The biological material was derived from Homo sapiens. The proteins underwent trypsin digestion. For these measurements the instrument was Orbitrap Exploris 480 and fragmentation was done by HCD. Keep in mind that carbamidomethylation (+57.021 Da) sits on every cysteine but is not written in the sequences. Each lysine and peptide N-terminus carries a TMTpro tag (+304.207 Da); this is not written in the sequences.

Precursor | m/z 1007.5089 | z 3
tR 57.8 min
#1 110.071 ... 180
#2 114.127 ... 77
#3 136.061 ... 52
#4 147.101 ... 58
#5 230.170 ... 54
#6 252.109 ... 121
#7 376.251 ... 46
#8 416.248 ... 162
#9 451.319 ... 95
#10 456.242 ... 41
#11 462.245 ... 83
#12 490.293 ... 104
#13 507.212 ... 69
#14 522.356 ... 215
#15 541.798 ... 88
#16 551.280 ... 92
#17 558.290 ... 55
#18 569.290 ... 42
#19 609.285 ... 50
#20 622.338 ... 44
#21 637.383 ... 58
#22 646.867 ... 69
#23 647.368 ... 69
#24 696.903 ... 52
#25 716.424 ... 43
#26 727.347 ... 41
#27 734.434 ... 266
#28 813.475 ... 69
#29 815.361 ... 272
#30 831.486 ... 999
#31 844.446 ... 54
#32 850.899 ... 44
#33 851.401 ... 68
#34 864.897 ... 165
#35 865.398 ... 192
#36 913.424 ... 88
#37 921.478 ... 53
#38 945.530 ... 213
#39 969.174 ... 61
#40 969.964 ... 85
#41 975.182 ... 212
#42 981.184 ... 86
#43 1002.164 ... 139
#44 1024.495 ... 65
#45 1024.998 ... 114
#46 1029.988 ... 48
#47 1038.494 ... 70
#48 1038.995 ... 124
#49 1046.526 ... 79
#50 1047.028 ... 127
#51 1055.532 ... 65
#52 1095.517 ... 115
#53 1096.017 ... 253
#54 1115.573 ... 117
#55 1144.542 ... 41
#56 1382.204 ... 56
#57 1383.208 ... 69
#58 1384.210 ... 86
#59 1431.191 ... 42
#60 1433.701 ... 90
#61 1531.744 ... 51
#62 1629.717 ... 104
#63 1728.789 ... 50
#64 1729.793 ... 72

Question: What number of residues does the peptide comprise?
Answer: It contains 21 residues.

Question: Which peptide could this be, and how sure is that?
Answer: ANPQERDGVY[Phospho]DVPLHNPPDAK
Confidence in the match: 99%
Alternatives: none close

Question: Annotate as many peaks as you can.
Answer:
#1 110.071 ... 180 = H immonium
#2 114.127 ... 77 = unknown
#3 136.061 ... 52 = unknown
#4 147.101 ... 58 = unknown
#5 230.170 ... 54 = unknown
#6 252.109 ... 121 = HN internal
#7 376.251 ... 46 = b1
#8 416.248 ... 162 = y5^2+
#9 451.319 ... 95 = y1
#10 456.242 ... 41 = unknown
#11 462.245 ... 83 = PLHN internal
#12 490.293 ... 104 = b2
#13 507.212 ... 69 = unknown
#14 522.356 ... 215 = y2
#15 541.798 ... 88 = y7^2+
#16 551.280 ... 92 = unknown
#17 558.290 ... 55 = b7^2+
#18 569.290 ... 42 = unknown
#19 609.285 ... 50 = unknown
#20 622.338 ... 44 = unknown
#21 637.383 ... 58 = y3
#22 646.867 ... 69 = y9^2+
#23 647.368 ... 69 = y9^2+ isotope
#24 696.903 ... 52 = unknown
#25 716.424 ... 43 = y4-H2O
#26 727.347 ... 41 = unknown
#27 734.434 ... 266 = y4
#28 813.475 ... 69 = y5-H2O
#29 815.361 ... 272 = b11^2+
#30 831.486 ... 999 = y5
#31 844.446 ... 54 = b5
#32 850.899 ... 44 = unknown
#33 851.401 ... 68 = unknown
#34 864.897 ... 165 = b12^2+
#35 865.398 ... 192 = b12^2+ isotope
#36 913.424 ... 88 = b13^2+
#37 921.478 ... 53 = unknown
#38 945.530 ... 213 = y6
#39 969.174 ... 61 = unknown
#40 969.964 ... 85 = b14^2+
#41 975.182 ... 212 = unknown
#42 981.184 ... 86 = unknown
#43 1002.164 ... 139 = unknown
#44 1024.495 ... 65 = unknown
#45 1024.998 ... 114 = unknown
#46 1029.988 ... 48 = b15-NH3^2+
#47 1038.494 ... 70 = b15^2+
#48 1038.995 ... 124 = b15^2+ isotope
#49 1046.526 ... 79 = unknown
#50 1047.028 ... 127 = unknown
#51 1055.532 ... 65 = unknown
#52 1095.517 ... 115 = b16^2+
#53 1096.017 ... 253 = b16^2+ isotope
#54 1115.573 ... 117 = b7
#55 1144.542 ... 41 = y17-H2O^2+
#56 1382.204 ... 56 = unknown
#57 1383.208 ... 69 = unknown
#58 1384.210 ... 86 = unknown
#59 1431.191 ... 42 = unknown
#60 1433.701 ... 90 = unknown
#61 1531.744 ... 51 = unknown
#62 1629.717 ... 104 = b11
#63 1728.789 ... 50 = b12
#64 1729.793 ... 72 = b12 isotope

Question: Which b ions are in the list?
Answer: b1, b2, b5, b7, b11, b12, b13, b14, b15 and b16.

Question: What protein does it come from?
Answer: Enhancer of filamentation 1 (NEDD9, Q14511), residues 336 to 356.

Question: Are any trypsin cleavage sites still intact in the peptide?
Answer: No cut occurred after R6, so the count is 1.